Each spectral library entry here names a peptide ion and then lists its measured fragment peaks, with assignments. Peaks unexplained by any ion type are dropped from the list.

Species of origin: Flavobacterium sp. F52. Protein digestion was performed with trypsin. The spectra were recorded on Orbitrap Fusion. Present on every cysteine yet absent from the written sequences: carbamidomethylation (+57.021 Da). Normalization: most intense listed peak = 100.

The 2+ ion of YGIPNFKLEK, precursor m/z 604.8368
258.145 2 y2-H2O
276.171 3 internal-FK
359.171 7 internal-PNF
390.209 2 internal-NFK
429.741 3 y7-NH3 2+
438.251 28 y7 2+
486.274 2 y8-NH3 2+
487.264 8 internal-PNFK
517.330 8 y4
523.298 2 y9 2+
596.317 4 parent-NH3 2+
600.346 13 internal-PNFKL
664.399 12 y5
729.388 15 internal-PNFKLE
778.442 13 y6
858.474 4 y7-NH3
875.494 100 y7
1045.599 3 y9
1046.598 3 y9 isotope
How sure: 99%

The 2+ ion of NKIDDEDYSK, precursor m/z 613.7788
226.121 9 b2-NH3
243.146 11 b2
356.226 24 b3
397.211 37 y3
475.129 17 internal-DDED
512.230 5 y4
548.246 7 y9-NH3 2+
556.756 52 y9 2+
586.278 12 b5
604.768 14 parent-H2O 2+
605.266 44 parent-NH3 2+
641.272 5 y5
756.299 15 y6
813.327 9 b7-NH3
830.351 15 b7
871.331 88 y7
966.395 5 y8-H2O
984.414 100 y8
How sure: 99%

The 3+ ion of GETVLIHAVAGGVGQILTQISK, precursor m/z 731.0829
322.189 6 internal-IHA
342.178 6 internal-GVGQ
347.231 6 y3
369.175 9 b4-H2O
402.220 13 b8-H2O 2+
451.755 7 b9-H2O 2+
456.781 10 y8-H2O 2+
457.274 7 y4-H2O
475.284 12 y4
500.270 6 b5
553.301 15 b12 2+
576.332 54 y5
602.841 9 b13 2+
613.351 8 b6
631.347 8 b14 2+
635.382 10 y19 3+
686.869 8 b15-NH3 2+
689.417 100 y6
695.372 9 b15 2+
751.917 13 b16 2+
802.501 98 y7
821.447 28 b8
894.521 8 y18-NH3 2+
920.516 27 b9
930.560 14 y8
987.583 54 y9
991.553 24 b10
1003.093 9 y20 2+
1003.588 15 y20 2+ isotope
1048.577 9 b11
1105.597 38 b12
1204.665 10 b13
How sure: 99%